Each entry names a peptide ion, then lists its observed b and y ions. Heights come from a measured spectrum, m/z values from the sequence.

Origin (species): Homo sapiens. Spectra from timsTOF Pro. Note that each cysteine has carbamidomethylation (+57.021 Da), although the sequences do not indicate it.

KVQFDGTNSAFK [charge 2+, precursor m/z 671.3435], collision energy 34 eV
<peaks>
294.18,0.709 "y2"
452.25,0.593 "y4"
618.32,0.663 "b5"
667.34,0.942 "y6"
675.35,0.465 "b6"
724.36,0.709 "y7"
776.39,0.337 "b7"
839.39,0.430 "y8"
890.44,0.442 "b8"
977.47,0.477 "b9"
986.46,0.756 "y9"
1048.51,0.872 "b10"
1114.52,1.000 "y10"
1213.58,0.523 "y11"
</peaks>

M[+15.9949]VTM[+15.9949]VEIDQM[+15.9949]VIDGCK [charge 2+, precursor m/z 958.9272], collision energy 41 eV
<peaks>
247.11,0.368 "b2"
307.14,0.487 "y2"
348.16,0.533 "b3"
364.16,0.401 "y3"
479.19,0.447 "y4"
495.19,0.619 "b4"
592.28,1.000 "y5"
594.26,0.796 "b5"
691.34,0.270 "y6"
723.31,0.329 "b6"
836.39,0.546 "b7"
838.38,0.763 "y7"
951.42,0.257 "b8"
966.44,0.408 "y8"
1079.47,0.217 "b9"
1081.47,0.263 "y9"
1194.55,0.151 "y10"
1226.51,0.066 "b10"
1323.59,0.322 "y11"
1325.58,0.335 "b11"
1422.66,0.230 "y12"
1438.66,0.290 "b12"
1553.69,0.151 "b13"
1569.70,0.145 "y13"
1670.74,0.257 "y14"
</peaks>

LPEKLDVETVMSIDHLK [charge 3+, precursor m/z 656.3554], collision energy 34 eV
<peaks>
468.28,0.583 "b4"
512.28,0.683 "y4"
581.37,0.883 "b5"
712.40,1.000 "y6"
843.44,0.667 "y7"
942.51,0.467 "y8"
1025.55,0.817 "b9"
1043.56,0.183 "y9"
</peaks>

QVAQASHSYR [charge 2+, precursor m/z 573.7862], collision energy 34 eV
<peaks>
299.17,0.612 "b3"
338.18,0.660 "y2"
425.21,0.534 "y3"
427.23,0.505 "b4"
562.27,0.864 "y4"
649.31,0.573 "y5"
720.34,1.000 "y6"
809.39,0.495 "b8"
848.40,0.311 "y7"
919.44,0.942 "y8"
</peaks>

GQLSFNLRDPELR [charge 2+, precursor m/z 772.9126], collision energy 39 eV
<peaks>
288.20,0.191 "y2"
299.17,0.137 "b3"
386.20,0.088 "b4"
514.30,1.000 "y4"
629.33,0.132 "y5"
647.31,0.080 "b6"
916.50,0.105 "b8"
1012.55,0.019 "y8"
1031.53,0.258 "b9"
1246.65,0.044 "y10"
1257.62,0.090 "b11"
1370.71,0.111 "b12"
</peaks>

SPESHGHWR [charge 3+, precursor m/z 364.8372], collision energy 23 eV
<peaks>
346.67,1.000 "y5++"
361.20,0.470 "y2"
390.19,0.720 "y6++"
454.71,0.364 "y7++"
498.26,0.530 "y3"
503.24,0.644 "y8++"
538.23,0.212 "b5"
555.28,0.947 "y4"
692.34,0.439 "y5"
779.37,0.371 "y6"
</peaks>

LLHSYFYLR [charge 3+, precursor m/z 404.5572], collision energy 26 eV
<peaks>
288.20,0.412 "y2"
364.23,0.247 "b3"
451.27,0.687 "y3"
598.33,1.000 "y4"
614.33,0.176 "b5"
761.40,0.060 "y5"
848.43,0.549 "y6"
</peaks>

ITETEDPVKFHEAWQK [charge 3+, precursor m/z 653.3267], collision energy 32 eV
<peaks>
275.17,0.473 "y2"
445.23,0.335 "b4"
461.25,0.281 "y3"
473.23,0.359 "y7++"
532.29,0.431 "y4"
537.28,0.467 "y8++"
574.27,0.443 "b5"
635.34,1.000 "y10++"
649.32,0.245 "b11++"
661.33,0.389 "y5"
689.30,0.491 "b6"
692.85,0.407 "y11++"
749.36,0.593 "b13++"
757.38,0.521 "y12++"
798.39,0.533 "y6"
807.90,0.515 "y13++"
872.42,0.695 "y14++"
906.43,0.180 "b15++"
922.94,0.791 "y15++"
945.46,0.281 "y7"
1269.67,0.569 "y10"
</peaks>

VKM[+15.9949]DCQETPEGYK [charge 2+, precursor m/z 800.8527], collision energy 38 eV
<peaks>
367.20,0.250 "y3"
375.21,1.000 "b3"
490.23,0.357 "b4"
593.29,0.473 "y5"
907.36,0.241 "b7"
1111.47,0.250 "y9"
1226.50,0.402 "y10"
1373.53,0.357 "y11"
</peaks>

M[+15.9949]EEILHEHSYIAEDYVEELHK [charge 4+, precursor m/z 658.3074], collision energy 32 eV
<peaks>
277.09,0.081 "b2"
284.17,0.192 "y2"
328.17,0.258 "y5++"
385.18,0.269 "b6++"
397.26,0.236 "y3"
406.13,0.041 "b3"
459.24,0.240 "y7++"
516.75,0.203 "y8++"
518.23,0.207 "b8++"
519.21,0.170 "b4"
526.30,0.240 "y4"
561.75,0.269 "b9++"
616.79,0.151 "y10++"
632.30,0.244 "b5"
643.28,0.299 "b10++"
655.34,1.000 "y5"
673.34,0.081 "y11++"
699.82,0.292 "b11++"
735.34,0.148 "b12++"
754.41,0.620 "y6"
769.35,0.207 "b6"
799.86,0.203 "b13++"
857.37,0.546 "b14++"
898.40,0.092 "b7"
917.47,0.089 "y7"
931.43,0.277 "y15++"
938.91,0.148 "b15++"
988.44,0.210 "b16++"
1032.50,0.103 "y8"
1035.46,0.144 "b8"
1056.51,0.133 "y17++"
1122.49,0.240 "b9"
1161.54,0.074 "y9"
1285.55,0.114 "b10"
</peaks>

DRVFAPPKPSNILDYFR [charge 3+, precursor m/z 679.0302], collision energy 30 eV
<peaks>
343.68,0.481 "b6++"
392.21,0.497 "b7++"
456.26,0.296 "b8++"
485.25,0.450 "y3"
504.78,0.434 "b9++"
518.27,0.185 "b4"
548.30,0.413 "b10++"
562.79,0.820 "y9++"
589.31,1.000 "b5"
600.28,0.212 "y4"
661.86,0.625 "b12++"
686.36,0.217 "b6"
713.36,0.566 "y5"
718.41,0.693 "b13++"
723.89,0.296 "y12++"
775.92,0.233 "b14++"
826.45,0.111 "y6"
832.94,0.201 "y14++"
882.48,0.481 "y15++"
911.51,0.392 "b8"
940.49,0.281 "y7"
960.53,0.312 "y16++"
1027.52,0.317 "y8"
1124.57,0.286 "y9"
</peaks>